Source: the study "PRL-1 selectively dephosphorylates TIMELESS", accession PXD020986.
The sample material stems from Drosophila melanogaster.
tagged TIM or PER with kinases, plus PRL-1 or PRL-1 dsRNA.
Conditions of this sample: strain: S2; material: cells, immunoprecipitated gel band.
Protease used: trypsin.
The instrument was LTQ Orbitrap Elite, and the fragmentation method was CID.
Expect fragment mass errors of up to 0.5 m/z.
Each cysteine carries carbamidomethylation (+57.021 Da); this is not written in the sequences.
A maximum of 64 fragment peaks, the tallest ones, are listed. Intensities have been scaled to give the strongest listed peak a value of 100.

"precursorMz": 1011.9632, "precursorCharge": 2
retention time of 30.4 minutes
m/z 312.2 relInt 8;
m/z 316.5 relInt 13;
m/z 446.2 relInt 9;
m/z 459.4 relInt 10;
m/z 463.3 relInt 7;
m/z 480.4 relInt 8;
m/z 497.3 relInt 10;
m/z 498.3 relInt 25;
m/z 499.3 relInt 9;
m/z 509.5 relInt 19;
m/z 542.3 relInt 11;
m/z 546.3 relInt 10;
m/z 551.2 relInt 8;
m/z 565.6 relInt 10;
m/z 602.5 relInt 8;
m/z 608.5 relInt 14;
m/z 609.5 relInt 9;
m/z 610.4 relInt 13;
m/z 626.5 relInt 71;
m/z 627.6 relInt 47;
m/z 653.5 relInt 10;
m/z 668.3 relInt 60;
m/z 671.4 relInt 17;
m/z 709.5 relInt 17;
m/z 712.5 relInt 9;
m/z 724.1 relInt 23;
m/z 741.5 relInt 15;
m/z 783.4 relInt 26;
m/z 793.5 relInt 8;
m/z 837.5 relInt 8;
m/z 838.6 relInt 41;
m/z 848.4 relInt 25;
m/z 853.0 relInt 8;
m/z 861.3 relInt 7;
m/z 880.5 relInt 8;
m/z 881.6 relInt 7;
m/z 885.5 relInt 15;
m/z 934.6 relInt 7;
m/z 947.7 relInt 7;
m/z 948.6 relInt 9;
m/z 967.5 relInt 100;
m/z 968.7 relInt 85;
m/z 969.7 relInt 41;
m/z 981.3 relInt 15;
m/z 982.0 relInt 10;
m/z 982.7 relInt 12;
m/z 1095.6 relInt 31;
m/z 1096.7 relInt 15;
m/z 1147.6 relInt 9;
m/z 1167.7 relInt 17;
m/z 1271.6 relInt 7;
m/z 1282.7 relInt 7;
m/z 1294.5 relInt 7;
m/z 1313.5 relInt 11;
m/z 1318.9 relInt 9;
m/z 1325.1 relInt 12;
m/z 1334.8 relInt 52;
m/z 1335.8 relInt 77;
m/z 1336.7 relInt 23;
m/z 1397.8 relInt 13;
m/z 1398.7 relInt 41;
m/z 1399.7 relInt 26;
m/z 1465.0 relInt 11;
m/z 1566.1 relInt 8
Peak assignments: 967.5: y8, 626.5: y5, 668.3: y12^2+, 1334.8: y12, 838.6: y15-H2O^2+, 1095.6: y9, 498.3: y4, 671.4: b6-H2O, 1096.7: y9 isotope, 741.5: y6, 610.4: y11-H2O^2+, 1397.8: b13, 542.3: b5-H2O, 459.4: b4, 499.3: y4 isotope, 312.2: b3-H2O, 480.4: y4-H2O, 1282.7: b12, 947.7: y17^2+
Potential peptides:
1. [Formyl]-TAEETEPAAKPEDQPPER: 15%
2. T[Formyl]AEETEPAAKPEDQPPER: 15%
3. TAEET[Formyl]EPAAKPEDQPPER: 10%
Localization is not certain.
Neutral mass: 2021.912 Da